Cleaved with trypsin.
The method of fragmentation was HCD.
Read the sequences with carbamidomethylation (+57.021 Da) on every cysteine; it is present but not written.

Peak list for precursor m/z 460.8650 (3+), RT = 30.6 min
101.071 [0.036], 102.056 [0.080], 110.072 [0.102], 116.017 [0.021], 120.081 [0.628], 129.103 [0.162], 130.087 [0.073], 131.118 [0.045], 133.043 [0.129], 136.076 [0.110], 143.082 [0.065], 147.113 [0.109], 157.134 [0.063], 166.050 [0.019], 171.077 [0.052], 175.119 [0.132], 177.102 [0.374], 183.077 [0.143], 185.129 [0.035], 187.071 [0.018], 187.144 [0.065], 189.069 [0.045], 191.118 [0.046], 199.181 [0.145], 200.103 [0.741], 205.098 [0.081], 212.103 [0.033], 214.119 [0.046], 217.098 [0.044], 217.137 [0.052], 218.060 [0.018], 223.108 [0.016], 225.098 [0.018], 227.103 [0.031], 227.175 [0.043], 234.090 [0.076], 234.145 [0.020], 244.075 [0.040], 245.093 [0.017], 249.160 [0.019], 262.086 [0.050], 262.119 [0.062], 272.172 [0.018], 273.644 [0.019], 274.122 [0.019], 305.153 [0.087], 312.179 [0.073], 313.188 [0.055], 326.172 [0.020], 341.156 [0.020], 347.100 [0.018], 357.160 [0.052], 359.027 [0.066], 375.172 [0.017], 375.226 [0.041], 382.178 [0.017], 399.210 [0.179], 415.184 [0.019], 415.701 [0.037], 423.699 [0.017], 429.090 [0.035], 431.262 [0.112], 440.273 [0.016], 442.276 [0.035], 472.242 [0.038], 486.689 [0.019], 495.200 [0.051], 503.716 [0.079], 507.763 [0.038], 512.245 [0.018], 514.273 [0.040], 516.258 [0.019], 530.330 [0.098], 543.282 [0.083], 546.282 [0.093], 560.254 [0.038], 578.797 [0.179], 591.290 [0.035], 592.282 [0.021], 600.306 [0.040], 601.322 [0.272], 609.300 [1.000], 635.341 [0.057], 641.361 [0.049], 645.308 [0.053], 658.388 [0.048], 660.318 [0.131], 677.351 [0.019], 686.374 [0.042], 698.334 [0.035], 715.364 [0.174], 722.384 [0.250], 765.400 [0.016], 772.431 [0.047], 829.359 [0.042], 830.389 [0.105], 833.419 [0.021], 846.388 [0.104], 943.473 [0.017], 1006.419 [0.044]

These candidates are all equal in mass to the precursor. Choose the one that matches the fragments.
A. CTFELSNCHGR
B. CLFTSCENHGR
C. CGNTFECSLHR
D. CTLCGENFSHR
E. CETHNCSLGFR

D
b and y ions with a match: 3 for A, 2 for B, 3 for C, 13 for D and 1 for E.

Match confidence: 99%
Fragment annotation:
102.056 immonium E
110.072 immonium H
120.081 immonium F
133.043 a1
175.119 y1
234.090 a2
244.075 b2-18
262.086 b2
273.644 y4^2
312.179 y2
347.100 internal-CGE
357.160 b3-18
375.172 b3
382.178 y3-17
399.210 y3
415.184 y7-17^2
423.699 y7^2
495.200 y8-17^2
503.716 y8^2
546.282 y4
560.254 y9^2
660.318 y5
829.359 y7-17
846.388 y7
1006.419 y8